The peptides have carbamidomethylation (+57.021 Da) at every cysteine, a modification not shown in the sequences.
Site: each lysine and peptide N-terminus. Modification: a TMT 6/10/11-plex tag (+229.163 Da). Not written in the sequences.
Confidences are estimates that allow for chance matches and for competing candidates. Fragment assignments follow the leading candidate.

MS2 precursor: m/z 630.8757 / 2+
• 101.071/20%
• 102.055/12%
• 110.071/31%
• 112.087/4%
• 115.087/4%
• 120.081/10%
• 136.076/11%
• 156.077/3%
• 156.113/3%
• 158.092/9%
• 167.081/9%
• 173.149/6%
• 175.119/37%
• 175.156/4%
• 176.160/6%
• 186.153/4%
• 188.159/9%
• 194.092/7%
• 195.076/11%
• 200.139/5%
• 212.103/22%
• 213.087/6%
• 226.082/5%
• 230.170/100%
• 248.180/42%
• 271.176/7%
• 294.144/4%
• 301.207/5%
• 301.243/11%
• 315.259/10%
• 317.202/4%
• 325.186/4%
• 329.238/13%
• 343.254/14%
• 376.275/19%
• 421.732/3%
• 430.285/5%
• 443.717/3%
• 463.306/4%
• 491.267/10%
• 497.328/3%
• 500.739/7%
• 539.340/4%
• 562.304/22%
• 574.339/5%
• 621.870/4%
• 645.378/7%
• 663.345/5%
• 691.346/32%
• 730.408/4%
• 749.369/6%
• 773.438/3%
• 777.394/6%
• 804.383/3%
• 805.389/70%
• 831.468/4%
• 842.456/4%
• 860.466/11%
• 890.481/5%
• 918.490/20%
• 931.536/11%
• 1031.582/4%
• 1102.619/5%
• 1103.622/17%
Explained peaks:
101.071: immonium Q
112.087: immonium R-NH3
158.092: y1-NH3
175.119: y1
230.170: whole tag
271.176: y2-NH3
315.259: a1
343.254: b1
430.285: b2
574.339: b4
621.870: parent-H2O++
645.378: b5
773.438: b6
831.468: y8
842.456: b7-H2O
860.466: b7
Leading candidate: ISSGAQSILR
Chance of being right: 99%
Molecular formula: C51[13C]4H98N15[15N]O17 | Calculated monoisotopic mass: 1259.7400 Da | Backbone bonds with an ion: 7 of 9 | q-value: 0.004 | Protein: Alpha-galactosidase (NAGA, A0A669EQ22) | Protein positions: 291-300

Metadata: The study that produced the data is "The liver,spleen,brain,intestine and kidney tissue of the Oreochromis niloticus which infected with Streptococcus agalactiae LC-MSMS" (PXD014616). Sampled organism(s): Oreochromis niloticus niloticus. Conditions of this sample: fraction: 10. The proteins underwent trypsin digestion. Acquisition details: instrument Q Exactive, fragmentation HCD.